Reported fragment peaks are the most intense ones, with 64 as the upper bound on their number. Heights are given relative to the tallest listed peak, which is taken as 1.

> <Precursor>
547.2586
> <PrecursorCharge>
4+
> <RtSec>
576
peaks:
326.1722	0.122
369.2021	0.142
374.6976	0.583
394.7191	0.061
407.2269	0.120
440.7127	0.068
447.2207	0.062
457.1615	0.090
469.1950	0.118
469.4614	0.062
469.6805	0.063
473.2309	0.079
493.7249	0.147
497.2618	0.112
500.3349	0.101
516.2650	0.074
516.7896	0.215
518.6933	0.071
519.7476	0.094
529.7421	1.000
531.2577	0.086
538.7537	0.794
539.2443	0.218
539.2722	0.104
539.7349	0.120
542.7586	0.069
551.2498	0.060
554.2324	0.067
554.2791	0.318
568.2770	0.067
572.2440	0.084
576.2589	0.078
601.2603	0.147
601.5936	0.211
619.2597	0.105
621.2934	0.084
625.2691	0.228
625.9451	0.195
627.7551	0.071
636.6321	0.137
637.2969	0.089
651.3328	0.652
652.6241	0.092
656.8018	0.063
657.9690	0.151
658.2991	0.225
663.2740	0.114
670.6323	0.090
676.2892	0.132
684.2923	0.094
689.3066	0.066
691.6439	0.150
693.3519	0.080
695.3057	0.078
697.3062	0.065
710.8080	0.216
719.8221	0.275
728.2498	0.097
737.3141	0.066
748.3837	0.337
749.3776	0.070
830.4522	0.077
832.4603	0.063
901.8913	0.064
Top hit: LTVASHEEM[+15.9949]HN[+0.9840]TAPPGQGHR
Confidence in the match: more likely than not, 70%
Alternatives: LTVASHEEM[+15.9949]HNTAPPGQGHR selected as M+1 - less likely, 10%
Deamidation and a 13C precursor both add about 1 Da.
Protein: Protein S100-A9 (S100A9, P28783); Position in protein: 86-105; Neutral mass: 2185.005 Da
Annotated peaks, taking the likeliest candidate:
| m/z | ion |
|---|---|
| 369.20 | y3 |
| 497.26 | y4 |
| 554.28 | y5 |
| 651.33 | y6 |
| 326.17 | y6²⁺ |
| 748.38 | y7 |
| 374.70 | y7²⁺ |
| 572.24 | y15³⁺ |
| 601.26 | y16³⁺ |
| 657.97 | y18³⁺ |
| 493.72 | y18⁴⁺ |
| 691.64 | y19³⁺ |
| 576.26 | b10²⁺ |
| 684.29 | b12²⁺ |
| 719.82 | b13²⁺ |
| 625.27 | b11-NH3²⁺ |
| 710.81 | b13-H2O²⁺ |
| 531.26 | prec-CH4SO⁴⁺ |
| 542.76 | prec-H2O⁴⁺ |
| 601.59 | y16³⁺+i |
| 658.30 | y18³⁺+i |

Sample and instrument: This sample is of Bos taurus origin. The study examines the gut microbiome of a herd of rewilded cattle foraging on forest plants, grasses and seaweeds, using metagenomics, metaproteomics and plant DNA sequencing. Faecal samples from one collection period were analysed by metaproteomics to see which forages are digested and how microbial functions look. The sample: material: feces; setting: rewilded free-ranging herd, forest and coastal foraging; extract: microbial cell protein, in-gel tryptic digest. The proteins had been digested by trypsin. The measurements were made on timsTOF Pro.